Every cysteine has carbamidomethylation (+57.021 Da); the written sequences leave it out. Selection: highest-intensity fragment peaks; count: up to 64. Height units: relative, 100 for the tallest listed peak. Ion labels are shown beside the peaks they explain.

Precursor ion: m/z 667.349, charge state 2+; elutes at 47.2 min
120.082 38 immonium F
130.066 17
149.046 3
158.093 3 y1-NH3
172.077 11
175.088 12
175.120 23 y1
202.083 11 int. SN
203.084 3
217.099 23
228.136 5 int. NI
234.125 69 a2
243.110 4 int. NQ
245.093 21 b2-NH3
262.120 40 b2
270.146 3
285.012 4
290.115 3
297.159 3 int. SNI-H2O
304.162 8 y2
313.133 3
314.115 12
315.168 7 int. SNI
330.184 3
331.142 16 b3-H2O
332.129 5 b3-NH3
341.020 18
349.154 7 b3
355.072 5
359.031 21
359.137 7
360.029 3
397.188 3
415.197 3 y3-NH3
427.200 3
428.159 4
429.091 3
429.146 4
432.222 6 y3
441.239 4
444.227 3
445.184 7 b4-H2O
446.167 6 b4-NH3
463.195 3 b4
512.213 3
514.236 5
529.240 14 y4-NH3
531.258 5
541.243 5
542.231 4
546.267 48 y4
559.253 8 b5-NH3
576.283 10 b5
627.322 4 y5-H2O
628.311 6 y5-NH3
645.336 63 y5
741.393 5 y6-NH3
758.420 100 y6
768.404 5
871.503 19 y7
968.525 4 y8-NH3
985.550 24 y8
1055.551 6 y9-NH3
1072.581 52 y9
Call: NFSNILVNQER
Estimated confidence: very strong
Other possibilities: -
Modified residues: none
Chemical formula: C57H92N18O19
Intensity explained: 76%
Backbone bonds with an ion: 9 of 10
Precursor neutral mass: 1332.683 Da
Order not fixed by the main ion series: N1-F2

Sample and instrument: Taxon: Homo sapiens. Which fragmentation method? HCD.